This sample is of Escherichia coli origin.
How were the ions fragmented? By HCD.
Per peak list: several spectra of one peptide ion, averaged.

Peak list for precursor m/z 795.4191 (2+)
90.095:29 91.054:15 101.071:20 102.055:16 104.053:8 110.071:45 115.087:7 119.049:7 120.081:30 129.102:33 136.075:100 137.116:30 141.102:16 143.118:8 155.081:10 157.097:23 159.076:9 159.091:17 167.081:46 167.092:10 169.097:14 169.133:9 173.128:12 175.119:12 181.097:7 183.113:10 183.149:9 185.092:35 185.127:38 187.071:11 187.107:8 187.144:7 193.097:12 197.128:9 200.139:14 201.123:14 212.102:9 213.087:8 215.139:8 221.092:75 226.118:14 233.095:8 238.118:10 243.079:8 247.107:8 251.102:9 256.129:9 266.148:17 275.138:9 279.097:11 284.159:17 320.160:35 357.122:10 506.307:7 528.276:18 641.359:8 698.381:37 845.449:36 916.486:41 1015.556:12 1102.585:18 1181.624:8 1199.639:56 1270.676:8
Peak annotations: 120.08 (immonium F), 129.10 (internal GV-CO), 136.08 (immonium Y), 141.10 (internal AP-CO), 157.10 (internal GV), 159.08 (internal GT), 167.08 (internal PS-H2O), 169.10 (internal AP), 185.09 (internal PS), 185.13 (y1), 187.11 (internal SV), 193.10 (a2), 221.09 (b2), 238.12 (internal APS-H2O), 256.13 (internal APS), 266.15 (internal PSV-H2O), 284.16 (internal PSV), 320.16 (b3), 528.28 (y5), 641.36 (y6), 698.38 (y7), 845.45 (y8), 916.49 (y9), 1015.56 (y10), 1102.59 (y11), 1181.62 (y12-H2O), 1199.64 (y12), 1270.68 (y13)
Peptide matches:
- YGVAPSVAFGLGTANR[+10.0083], probability 99%
PTMs: a heavy SILAC label on R16 | Calculated monoisotopic mass: 1588.8237 Da | Share of listed intensity explained: 63% | Order not fixed by the main ion series: Y1-G2, G12-N15